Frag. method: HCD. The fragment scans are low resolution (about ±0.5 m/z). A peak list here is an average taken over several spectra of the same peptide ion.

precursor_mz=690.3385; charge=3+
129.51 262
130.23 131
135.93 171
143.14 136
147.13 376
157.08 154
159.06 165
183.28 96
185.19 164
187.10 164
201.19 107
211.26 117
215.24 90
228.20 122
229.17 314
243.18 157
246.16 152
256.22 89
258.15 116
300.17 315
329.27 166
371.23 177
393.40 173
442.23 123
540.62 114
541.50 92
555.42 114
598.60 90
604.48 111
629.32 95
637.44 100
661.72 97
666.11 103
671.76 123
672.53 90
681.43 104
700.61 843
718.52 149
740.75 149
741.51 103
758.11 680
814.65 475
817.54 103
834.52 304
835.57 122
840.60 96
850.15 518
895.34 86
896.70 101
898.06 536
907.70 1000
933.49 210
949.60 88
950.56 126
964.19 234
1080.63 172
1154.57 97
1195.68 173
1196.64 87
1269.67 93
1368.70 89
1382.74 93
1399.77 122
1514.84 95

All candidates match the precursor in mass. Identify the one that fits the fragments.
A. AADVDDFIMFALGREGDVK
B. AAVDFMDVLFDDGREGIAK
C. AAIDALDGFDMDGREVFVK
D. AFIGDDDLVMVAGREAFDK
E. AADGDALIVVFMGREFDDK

Option C. Matched fragment ions of the b and y series: 7 for A, 3 for B, 23 for C, 2 for D and 5 for E.

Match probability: 0.99
Interpreted peaks:
143.14 b2
147.13 y1
228.20 a3 or y2-H2O
229.17 y2-NH3
246.16 y2
256.22 b3
371.23 b4
442.23 b5
555.42 b6
598.60 y10(2+)
671.76 y11(2+)
700.61 y12(2+)
758.11 y13(2+)
814.65 y14(2+)
817.54 y7-NH3
834.52 y7
835.57 y7 M+1
850.15 y15(2+)
907.70 y16(2+)
949.60 y8
964.19 y17(2+)
1080.63 y9
1195.68 y10
1196.64 y10 M+1
1399.77 y12
1514.84 y13